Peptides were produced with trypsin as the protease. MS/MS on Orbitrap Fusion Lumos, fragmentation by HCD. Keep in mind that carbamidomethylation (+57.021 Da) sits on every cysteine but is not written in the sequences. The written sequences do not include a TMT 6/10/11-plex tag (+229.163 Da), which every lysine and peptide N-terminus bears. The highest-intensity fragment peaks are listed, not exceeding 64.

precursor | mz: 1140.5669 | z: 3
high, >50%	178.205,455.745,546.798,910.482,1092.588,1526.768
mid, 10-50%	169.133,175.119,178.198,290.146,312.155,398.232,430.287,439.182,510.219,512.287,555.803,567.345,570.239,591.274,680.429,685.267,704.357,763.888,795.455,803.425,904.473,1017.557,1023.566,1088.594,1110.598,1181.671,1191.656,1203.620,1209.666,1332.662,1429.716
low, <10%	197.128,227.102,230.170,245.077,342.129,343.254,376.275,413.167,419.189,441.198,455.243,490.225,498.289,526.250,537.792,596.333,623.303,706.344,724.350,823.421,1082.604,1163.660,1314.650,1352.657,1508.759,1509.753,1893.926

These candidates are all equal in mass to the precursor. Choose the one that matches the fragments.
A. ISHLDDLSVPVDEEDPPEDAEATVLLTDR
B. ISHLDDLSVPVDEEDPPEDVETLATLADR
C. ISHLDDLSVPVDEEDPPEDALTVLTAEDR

It's C: ISHLDDLSVPVDEEDPPEDALTVLTAEDR. Matched b and y ions by option: 24 for A, 22 for B and 29 for C.

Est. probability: 99%
Assignments:
175.119,y1 +R
290.146,y2 +D
419.189,y3 +E
490.225,y4 +A
591.274,y5 +T
704.357,y6 +L
803.425,y7 +V
904.473,y8 +T
1017.557,y9 +L
1088.594,y10 +A
1203.620,y11 +D
1332.662,y12 +E
1429.716,y13 +P
1526.768,y14 +P
763.888,y14 2+
343.254,b1 +I
430.287,b2 +S
567.345,b3 +H
680.429,b4 +L
795.455,b5 +D
398.232,b5 2+
910.482,b6 +D
455.745,b6 2+
1023.566,b7 +L
512.287,b7 2+
1110.598,b8 +S
555.803,b8 2+
1209.666,b9 +V
1893.926,b15
1314.650,y12-H2O
1508.759,y14-H2O
1509.753,y14-NH3
1092.588,b8-H2O
546.798,b8-H2O 2+
1191.656,b9-H2O
596.333,b9-H2O 2+
1082.604,a8
1181.671,a9
169.133,internal VP-CO
197.128,internal VP
227.102,internal PE
245.077,internal DE
312.155,internal PVD
342.129,internal EDP
413.167,internal PEDA
439.182,internal EDPP
441.198,internal PVDE
510.219,internal PPEDA
526.250,internal PEDAL
570.239,internal PVDEE
623.303,internal PPEDAL
685.267,internal PVDEED
230.170,cleaved tag